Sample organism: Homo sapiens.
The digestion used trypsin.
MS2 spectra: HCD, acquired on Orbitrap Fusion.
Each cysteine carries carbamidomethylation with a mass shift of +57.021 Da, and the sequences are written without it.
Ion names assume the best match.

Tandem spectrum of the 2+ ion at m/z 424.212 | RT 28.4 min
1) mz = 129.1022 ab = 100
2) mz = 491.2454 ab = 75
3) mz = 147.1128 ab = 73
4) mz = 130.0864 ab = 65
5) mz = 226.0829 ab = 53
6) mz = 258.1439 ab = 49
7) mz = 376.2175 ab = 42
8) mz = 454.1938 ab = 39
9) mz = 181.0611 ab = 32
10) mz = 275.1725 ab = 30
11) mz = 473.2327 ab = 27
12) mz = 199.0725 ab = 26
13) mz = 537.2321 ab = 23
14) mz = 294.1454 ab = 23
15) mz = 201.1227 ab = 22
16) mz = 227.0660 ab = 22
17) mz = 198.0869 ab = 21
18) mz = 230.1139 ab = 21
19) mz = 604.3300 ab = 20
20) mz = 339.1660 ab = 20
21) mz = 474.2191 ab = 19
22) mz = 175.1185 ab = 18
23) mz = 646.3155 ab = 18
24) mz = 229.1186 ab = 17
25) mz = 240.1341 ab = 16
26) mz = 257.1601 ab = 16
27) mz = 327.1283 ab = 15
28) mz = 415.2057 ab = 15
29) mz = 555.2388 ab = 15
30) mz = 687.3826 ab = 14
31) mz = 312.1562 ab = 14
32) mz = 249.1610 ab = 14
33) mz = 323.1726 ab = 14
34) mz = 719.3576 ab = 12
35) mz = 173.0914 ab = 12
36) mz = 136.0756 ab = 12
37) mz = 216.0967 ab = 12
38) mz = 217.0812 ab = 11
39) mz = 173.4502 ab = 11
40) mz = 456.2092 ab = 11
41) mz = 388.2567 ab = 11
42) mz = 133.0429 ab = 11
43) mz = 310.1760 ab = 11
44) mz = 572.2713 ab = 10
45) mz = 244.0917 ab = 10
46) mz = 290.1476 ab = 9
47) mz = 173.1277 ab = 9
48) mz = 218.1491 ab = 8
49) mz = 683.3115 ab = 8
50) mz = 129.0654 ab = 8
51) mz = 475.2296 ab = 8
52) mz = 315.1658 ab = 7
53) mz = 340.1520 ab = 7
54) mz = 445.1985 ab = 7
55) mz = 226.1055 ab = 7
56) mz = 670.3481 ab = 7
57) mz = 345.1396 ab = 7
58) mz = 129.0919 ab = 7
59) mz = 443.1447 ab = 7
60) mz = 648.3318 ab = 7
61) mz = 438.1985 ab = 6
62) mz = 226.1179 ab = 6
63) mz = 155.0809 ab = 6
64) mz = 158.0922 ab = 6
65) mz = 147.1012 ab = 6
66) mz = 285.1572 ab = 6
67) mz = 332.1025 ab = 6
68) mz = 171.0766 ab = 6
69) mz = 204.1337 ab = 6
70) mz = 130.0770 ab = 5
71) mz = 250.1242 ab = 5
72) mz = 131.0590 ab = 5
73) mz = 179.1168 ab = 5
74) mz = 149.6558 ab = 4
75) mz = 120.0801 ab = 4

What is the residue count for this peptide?
Length: 7 residues.

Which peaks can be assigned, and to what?
147.11 y1 +K | 275.17 y2 +Q | 376.22 y3 +T | 491.25 y4 +D | 604.33 y5 +I | 719.36 y6 +D | 244.09 b2 +QD | 129.10 y1-H2O | 130.09 y1-NH3 | 257.16 y2-H2O | 258.14 y2-NH3 | 473.23 y4-H2O | 474.22 y4-NH3 | 226.08 b2-H2O | 227.07 b2-NH3 | 339.17 b3-H2O | 340.15 b3-NH3 | 454.19 b4-H2O | 555.24 b5-H2O | 216.10 a2 | 415.21 p-H2O 2+ | 199.07 internal DT-H2O | 201.12 internal DI-CO | 217.08 internal DT | 229.12 internal DI | 230.11 internal TQ | 327.13 internal DTQ-H2O | 345.14 internal DTQ

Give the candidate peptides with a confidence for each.
QDIDTQK, probability 99%

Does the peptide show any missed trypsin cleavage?
No, none.